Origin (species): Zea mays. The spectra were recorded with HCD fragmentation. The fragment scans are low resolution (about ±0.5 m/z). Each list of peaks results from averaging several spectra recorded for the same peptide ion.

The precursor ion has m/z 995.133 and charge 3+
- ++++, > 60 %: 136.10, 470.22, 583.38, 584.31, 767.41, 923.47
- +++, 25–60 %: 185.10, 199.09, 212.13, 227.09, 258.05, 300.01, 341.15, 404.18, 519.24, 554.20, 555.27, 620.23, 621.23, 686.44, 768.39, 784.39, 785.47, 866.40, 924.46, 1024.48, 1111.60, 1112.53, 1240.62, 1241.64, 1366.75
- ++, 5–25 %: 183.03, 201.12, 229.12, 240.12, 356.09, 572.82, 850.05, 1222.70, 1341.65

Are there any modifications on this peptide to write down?
Yes. Modification list: oxidation on W7.

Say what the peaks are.
y3	404.18
y4	519.24
y5	620.23
y6	767.41
y7	866.40
y8	923.47
y9	1024.48
y10	1111.60
y11	1240.62
b2	212.13
b3	341.15
b4	470.22
b5	583.38
a5	555.27
Imm-Y	136.10
y6 iso1	768.39
y8 iso1	924.46
y11 iso1	1241.64

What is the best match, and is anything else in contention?
* NPEEIPW[Oxidation]GSVGAEYVVESTGVFTDQEK | very strong, 98%

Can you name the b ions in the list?
b2, b3, b4 and b5.

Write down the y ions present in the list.
y3, y4, y5, y6, y7, y8, y9, y10 and y11.

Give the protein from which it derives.
Glyceraldehyde-3-phosphate dehydrogenase 3, cytosolic (GAPC3, Q43247), residues 83 to 109.

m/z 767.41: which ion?
The peak at m/z 767.41 is y6: the last 6 residues (FTDQEK), charge 1+.